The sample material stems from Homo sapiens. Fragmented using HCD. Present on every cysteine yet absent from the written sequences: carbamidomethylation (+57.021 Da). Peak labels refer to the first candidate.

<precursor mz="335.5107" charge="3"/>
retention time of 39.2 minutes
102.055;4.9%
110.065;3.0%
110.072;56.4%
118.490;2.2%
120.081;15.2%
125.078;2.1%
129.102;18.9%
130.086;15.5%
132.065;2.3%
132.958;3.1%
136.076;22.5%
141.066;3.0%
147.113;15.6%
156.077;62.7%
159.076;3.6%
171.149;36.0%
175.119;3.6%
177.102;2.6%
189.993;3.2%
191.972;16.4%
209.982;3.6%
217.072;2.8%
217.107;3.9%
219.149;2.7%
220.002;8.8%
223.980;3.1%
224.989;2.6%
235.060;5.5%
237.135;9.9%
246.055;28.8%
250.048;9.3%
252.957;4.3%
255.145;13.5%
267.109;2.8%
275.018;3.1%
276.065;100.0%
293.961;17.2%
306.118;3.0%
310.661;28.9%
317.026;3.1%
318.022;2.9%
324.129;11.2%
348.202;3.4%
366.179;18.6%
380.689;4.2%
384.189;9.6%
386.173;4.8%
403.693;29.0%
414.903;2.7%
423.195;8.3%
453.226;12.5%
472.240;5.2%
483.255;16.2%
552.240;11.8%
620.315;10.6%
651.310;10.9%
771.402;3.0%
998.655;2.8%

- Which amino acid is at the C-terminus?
  Residue: histidine (H).

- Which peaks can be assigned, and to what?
  156.077 y1 | 255.145 y2 | 384.189 y3 | 483.255 y4 | 620.315 y5 | 310.661 y5^2 | 403.693 y7^2 | 453.226 y8^2 | 237.135 y2-18 | 366.179 y3-18 | 171.149 a2 | 267.109 internal EH | 306.118 internal GEH-18 | 324.129 internal GEH | 102.055 immonium E | 110.072 immonium H

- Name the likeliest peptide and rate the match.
  VVGEHVEVH - 0.99